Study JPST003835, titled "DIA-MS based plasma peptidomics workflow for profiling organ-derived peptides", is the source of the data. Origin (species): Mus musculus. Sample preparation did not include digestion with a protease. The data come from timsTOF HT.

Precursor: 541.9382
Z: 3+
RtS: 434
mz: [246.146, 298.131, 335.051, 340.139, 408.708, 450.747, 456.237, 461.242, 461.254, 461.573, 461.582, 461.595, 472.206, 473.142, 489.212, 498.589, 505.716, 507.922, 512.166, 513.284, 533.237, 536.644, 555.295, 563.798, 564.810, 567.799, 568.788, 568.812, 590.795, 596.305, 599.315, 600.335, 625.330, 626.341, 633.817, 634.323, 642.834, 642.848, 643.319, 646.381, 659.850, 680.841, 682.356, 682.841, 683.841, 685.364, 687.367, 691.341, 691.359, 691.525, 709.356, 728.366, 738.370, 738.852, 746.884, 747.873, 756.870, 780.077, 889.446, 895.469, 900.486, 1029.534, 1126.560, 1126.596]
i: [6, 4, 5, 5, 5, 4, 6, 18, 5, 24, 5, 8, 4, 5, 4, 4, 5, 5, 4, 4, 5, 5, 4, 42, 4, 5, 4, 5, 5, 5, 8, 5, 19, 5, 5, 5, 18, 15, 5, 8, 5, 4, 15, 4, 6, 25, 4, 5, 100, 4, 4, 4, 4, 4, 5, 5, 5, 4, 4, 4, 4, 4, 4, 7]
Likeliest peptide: [+42.0106]-AEPSAPESKHKSSLN
Probability: 99%
Calculated mass: 1622.7900 Da; Error: +1.7 ppm; Explained intensity: 55%; Bonds covered: 8 of 14; Protein: Dolichyl-diphosphooligosaccharide--protein glycosyltransferase subunit STT3B (Stt3b, Q3TDQ1); Location: 2-16; Organism: Mus musculus; Residues whose order the peaks leave open: A1-E2, S8-K9, H10-S13, L14-N15
Annotation: 691.36 -> y13²⁺ | 563.80 -> y10²⁺ | 685.36 -> y6 | 461.57 -> y13³⁺ 13C | 642.83 -> y12²⁺ | 461.24 -> y13³⁺ | 682.36 -> y13-H2O²⁺ | 599.32 -> y11²⁺ | 1126.60 -> y10 | 246.15 -> y2 | 634.32 -> y12-NH3²⁺ | 590.80 -> y11-NH3²⁺ | 746.88 -> y14-H2O²⁺ | 633.82 -> y12-H2O²⁺ | 682.84 -> y13-NH3²⁺ | 900.49 -> y8 | 450.75 -> y8²⁺ | 1029.53 -> y9